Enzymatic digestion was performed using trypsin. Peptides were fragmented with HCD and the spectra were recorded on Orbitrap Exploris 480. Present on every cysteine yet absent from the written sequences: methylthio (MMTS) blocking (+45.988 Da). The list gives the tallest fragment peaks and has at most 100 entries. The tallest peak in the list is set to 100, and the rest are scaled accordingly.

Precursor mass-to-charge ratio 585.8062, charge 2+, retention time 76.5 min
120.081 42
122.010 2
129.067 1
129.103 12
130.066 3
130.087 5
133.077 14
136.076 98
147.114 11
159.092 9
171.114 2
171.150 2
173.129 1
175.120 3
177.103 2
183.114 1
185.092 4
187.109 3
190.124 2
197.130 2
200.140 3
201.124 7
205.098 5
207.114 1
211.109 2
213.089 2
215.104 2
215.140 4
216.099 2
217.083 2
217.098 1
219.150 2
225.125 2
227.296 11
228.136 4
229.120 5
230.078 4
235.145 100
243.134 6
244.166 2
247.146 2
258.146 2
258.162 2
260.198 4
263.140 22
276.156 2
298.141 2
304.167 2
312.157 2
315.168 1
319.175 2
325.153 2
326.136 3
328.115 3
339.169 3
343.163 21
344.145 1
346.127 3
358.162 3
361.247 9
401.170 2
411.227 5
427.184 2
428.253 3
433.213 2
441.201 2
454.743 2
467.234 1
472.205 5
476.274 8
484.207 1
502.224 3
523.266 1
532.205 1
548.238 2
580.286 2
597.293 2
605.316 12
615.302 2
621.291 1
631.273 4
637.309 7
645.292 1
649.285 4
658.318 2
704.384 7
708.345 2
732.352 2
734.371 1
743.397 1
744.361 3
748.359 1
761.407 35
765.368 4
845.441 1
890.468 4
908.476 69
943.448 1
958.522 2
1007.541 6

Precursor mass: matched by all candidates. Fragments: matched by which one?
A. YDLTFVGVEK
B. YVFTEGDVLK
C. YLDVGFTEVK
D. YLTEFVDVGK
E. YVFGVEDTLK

It is E, YVFGVEDTLK. How many b and y ions match? 3 for A, 7 for B, 3 for C, 2 for D and 12 for E.

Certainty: 99%
Annotated peaks:
imm. F 120.081
y1-H2O 129.103
y1-NH3 130.087
imm. Y 136.076
y1 147.114
internal FG-CO 177.103
internal TL-H2O 197.130
internal VE-CO 201.124
internal FG 205.098
internal VE-H2O 211.109
internal TL 215.140
internal DT 217.083
internal VF-CO 219.150
internal VE 229.120
a2 235.145
internal VF 247.146
y2 260.198
b2 263.140
internal VFG 304.167
internal VED-H2O 326.136
internal EDT-H2O 328.115
internal VED 344.145
internal EDT 346.127
y3 361.247
internal GVED 401.170
internal FGVE 433.213
y8++ 454.743
b4 467.234
y4 476.274
y5 605.316
y6 704.384
y7-H2O 743.397
y7 761.407
y8-H2O 890.468
y8 908.476
y9 1007.541